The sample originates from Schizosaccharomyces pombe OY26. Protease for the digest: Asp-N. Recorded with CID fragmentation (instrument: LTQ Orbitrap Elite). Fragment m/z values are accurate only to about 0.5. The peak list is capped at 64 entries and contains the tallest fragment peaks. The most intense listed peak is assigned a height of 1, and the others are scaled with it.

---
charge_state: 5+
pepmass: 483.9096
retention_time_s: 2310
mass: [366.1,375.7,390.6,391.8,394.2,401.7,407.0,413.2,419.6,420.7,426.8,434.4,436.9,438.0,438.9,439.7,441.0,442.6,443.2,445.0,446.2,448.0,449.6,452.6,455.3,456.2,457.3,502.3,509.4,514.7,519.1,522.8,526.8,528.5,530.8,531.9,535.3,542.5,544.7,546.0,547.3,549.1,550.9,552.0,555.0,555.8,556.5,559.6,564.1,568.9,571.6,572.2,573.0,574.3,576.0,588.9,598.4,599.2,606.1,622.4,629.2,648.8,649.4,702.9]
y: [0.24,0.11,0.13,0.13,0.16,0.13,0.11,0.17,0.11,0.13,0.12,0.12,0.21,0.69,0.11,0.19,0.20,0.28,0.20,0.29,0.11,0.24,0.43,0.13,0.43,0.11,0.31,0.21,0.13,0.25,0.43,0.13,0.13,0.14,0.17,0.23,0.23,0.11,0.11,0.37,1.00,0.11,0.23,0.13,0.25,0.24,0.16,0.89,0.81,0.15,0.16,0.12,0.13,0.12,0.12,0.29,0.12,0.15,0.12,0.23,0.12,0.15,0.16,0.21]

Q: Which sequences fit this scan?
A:
1. DDLKKLNKNKKLVKKLAKKY - 99%

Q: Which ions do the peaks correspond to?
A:
438.0 → y3 +KKY
509.4 → y4 +A
622.4 → y5 +L
546.0 → y9^2+
438.9 → y3 13C

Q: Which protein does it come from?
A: Large ribosomal subunit protein uL1A (rpl102, O14363), residues 87 to 106 (not unique: other genes encoding it, 1).

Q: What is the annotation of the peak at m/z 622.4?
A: m/z 622.4 represents y5, namely the last 5 residues (LAKKY), charge 1+.